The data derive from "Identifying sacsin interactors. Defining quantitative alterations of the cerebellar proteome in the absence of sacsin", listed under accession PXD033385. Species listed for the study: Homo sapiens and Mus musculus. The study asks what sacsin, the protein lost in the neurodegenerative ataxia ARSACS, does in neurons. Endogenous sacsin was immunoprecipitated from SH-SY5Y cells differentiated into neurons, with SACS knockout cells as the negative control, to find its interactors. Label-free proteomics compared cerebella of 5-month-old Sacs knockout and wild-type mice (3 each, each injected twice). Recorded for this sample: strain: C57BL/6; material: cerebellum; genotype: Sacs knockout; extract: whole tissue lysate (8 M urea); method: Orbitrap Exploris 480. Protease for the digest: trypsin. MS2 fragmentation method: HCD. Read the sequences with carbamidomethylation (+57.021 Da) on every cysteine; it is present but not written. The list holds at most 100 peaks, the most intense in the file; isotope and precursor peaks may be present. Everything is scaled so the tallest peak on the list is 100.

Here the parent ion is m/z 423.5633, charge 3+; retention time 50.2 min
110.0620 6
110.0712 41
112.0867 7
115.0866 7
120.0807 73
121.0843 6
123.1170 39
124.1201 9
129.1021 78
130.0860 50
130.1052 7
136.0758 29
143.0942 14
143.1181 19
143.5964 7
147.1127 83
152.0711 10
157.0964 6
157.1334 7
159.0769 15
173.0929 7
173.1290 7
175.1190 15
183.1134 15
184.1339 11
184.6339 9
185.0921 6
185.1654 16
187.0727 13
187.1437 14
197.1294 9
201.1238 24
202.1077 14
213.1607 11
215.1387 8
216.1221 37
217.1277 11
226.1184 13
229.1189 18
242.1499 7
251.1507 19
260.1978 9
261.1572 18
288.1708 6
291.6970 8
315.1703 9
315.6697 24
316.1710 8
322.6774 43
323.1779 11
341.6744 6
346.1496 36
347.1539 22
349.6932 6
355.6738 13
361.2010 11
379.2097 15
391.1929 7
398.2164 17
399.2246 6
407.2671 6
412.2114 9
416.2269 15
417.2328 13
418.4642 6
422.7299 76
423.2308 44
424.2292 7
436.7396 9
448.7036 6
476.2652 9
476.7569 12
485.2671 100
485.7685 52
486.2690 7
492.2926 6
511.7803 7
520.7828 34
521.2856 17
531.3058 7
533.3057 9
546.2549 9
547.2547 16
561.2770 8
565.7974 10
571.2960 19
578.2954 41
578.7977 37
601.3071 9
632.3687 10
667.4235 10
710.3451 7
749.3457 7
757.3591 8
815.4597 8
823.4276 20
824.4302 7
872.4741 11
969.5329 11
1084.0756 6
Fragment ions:
- 110.07: H immonium
- 112.09: R-NH3 immonium
- 120.08: F immonium
- 121.08: F immonium M+1
- 129.10: y1-H2O
- 130.09: y1-NH3
- 130.11: y1-H2O M+1
- 147.11: y1
- 201.12: a2
- 226.12: int(APG)
- 229.12: b2
- 260.20: y2
- 399.22: y6-H2O^2
- 407.27: y3
- 436.74: y7^2
- 476.27: y8-H2O^2
- 476.76: y8-NH3^2
- 485.27: y8^2
- 485.77: y8^2 M+1
- 486.27: y8^2 M+2
- 511.78: y9-H2O^2
- 520.78: y9^2
- 521.29: y9^2 M+1
- 578.30: y10^2
- 578.80: y10^2 M+1
- 815.46: y6
- 872.47: y7
- 969.53: y8
ID: IDAPGHRDFIK
Certainty: 0.99
Modified residues: none | Chemical formula: C57H89N17O16 | Monoisotopic mass: 1267.6673 Da | Matched intensity: 44% | Cleavages seen: 8 of 10 | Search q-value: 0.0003 | Observed mass: 1267.668 Da | Termini: one end was not made by the enzyme | Stretches of unproven order: H6-D8